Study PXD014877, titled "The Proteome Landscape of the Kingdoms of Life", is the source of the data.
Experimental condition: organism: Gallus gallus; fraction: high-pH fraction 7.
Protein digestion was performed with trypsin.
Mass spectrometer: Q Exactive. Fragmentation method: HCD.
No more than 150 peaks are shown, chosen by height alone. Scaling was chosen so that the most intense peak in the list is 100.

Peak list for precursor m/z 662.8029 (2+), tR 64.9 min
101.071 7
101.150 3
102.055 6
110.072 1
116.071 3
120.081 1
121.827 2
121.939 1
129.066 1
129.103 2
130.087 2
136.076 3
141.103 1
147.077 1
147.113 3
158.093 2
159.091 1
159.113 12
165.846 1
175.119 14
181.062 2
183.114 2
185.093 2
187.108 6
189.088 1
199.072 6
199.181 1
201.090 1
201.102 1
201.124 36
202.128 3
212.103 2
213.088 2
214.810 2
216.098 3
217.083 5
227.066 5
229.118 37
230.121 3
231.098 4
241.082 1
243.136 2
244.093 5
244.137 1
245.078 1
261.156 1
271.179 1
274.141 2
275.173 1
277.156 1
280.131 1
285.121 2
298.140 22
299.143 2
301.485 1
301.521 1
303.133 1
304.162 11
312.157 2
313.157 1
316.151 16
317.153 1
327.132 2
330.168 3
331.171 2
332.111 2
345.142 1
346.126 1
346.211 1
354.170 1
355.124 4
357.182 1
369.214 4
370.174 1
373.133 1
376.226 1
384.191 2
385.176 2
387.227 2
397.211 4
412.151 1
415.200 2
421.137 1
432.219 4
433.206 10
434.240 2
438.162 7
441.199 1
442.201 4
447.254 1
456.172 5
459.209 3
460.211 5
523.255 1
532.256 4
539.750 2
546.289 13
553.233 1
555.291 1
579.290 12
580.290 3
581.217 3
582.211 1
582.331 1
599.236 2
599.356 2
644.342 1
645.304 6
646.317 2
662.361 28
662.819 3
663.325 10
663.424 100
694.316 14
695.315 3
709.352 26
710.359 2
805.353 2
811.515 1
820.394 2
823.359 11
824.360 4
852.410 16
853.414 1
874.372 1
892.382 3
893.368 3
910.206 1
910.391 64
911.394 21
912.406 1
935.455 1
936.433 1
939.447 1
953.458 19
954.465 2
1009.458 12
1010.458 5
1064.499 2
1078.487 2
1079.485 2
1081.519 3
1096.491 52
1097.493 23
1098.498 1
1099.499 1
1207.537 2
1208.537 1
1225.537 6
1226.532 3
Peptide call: VESVSEDFQER
ID confidence: firm
PTMs: none
Chemical formula: C55H85N15O23
Monoisotopic mass: 1323.5943 Da
Precursor mass error: -2.3 ppm
Bond coverage: 10 of 10
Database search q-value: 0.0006
Protein: Adaptor related protein complex 5 subunit zeta 1 (AP5Z1, A0A8V0ZI01)
Observed mass: 1323.591 Da
Explained peaks:
* 101.071 = imm. Q
* 102.055 = imm. E
* 120.081 = imm. F
* 158.093 = y1-17
* 159.113 = int SV-28
* 175.119 = y1
* 187.108 = int SV
* 189.088 = int ES-28
* 199.072 = int ES-18
* 201.124 = a2
* 202.128 = a2 iso1
* 217.083 = int ES
* 227.066 = int ED-18
* 229.118 = b2
* 230.121 = b2 iso1
* 245.078 = int ED
* 274.141 = int SVS
* 298.140 = b3-18
* 299.143 = b3-18 iso1
* 304.162 = y2
* 316.151 = b3
* 317.153 = b3 iso1
* 332.111 = int SED
* 397.211 = b4-18
* 432.219 = y3
* 539.750 = y9-18(2+)
* 579.290 = y4
* 580.290 = y4 iso1
* 694.316 = y5
* 695.315 = y5 iso1
* 805.353 = y6-18
* 823.359 = y6
* 824.360 = y6 iso1
* 892.382 = y7-18
* 893.368 = y7-17
* 910.391 = y7
* 911.394 = y7 iso1
* 1009.458 = y8
* 1010.458 = y8 iso1
* 1078.487 = y9-18
* 1079.485 = y9-18 iso1
* 1096.491 = y9
* 1097.493 = y9 iso1
* 1098.498 = y9 iso2
* 1225.537 = y10
* 1226.532 = y10 iso1